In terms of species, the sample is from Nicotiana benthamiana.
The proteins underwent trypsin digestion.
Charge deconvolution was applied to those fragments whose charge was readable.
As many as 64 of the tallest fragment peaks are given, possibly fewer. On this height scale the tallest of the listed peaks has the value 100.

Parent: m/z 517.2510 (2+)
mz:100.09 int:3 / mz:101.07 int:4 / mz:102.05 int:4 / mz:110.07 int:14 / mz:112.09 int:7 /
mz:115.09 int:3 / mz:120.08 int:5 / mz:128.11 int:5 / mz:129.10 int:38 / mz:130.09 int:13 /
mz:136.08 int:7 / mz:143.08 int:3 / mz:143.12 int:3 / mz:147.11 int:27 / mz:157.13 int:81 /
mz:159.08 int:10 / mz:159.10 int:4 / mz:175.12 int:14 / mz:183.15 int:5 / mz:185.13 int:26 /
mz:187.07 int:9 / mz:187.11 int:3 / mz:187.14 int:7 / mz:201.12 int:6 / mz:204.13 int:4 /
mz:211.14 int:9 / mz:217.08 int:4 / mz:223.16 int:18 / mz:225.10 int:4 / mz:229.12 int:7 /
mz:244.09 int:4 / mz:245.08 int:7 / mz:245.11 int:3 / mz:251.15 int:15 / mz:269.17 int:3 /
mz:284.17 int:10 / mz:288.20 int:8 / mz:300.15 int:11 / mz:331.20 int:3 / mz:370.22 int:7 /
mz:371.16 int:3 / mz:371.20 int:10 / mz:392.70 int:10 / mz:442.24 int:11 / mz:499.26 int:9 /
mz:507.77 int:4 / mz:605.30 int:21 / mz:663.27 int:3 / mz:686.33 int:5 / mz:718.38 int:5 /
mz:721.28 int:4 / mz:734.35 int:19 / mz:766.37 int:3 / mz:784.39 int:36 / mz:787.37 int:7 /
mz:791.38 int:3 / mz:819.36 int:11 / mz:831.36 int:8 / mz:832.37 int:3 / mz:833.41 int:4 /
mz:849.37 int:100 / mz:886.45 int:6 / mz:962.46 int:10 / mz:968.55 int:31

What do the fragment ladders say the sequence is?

Precursor: m/z 517.2510; charge: 2+; neutral mass: 1032.487 Da.

The y series goes from the C-terminus, and its starting value is water plus a proton (19.018):
y1 147.11: +128.09 = K
y2 284.17: +137.06 = H
y3 371.20: +87.03 = S
y4 442.24: +71.04 = A
y5 605.30: +163.06 = Y
y6 734.35: +129.05 = E
y7 849.37: +115.02 = D
y8 962.46: +113.09 = L/I
What remains between the final y ion and the whole peptide (MH+)? 71.03 = A

b series, N-terminal residue first, counted from a proton (1.007):
b2 185.13: +184.12 = perhaps A + L/I (order unknown)
b3 300.15: +115.02 = D

Sequence matched: ALDEYASHK (theoretical mass 1032.488 Da). Telling L from I takes more than these masses.

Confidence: 99%
Fragment ions: 102.05 -> immonium E; 110.07 -> immonium H; 129.10 -> y1-H2O; 130.09 -> y1-NH3; 136.08 -> immonium Y; 147.11 -> y1; 157.13 -> a2; 159.08 -> internal-AS; 185.13 -> b2; 201.12 -> internal-LD-CO; 217.08 -> internal-DE-CO; 225.10 -> internal-SH; 229.12 -> internal-LD; 245.08 -> internal-DE; 284.17 -> y2; 300.15 -> b3; 371.20 -> y3; 442.24 -> y4; 605.30 -> y5; 734.35 -> y6; 831.36 -> y7-H2O; 849.37 -> y7; 962.46 -> y8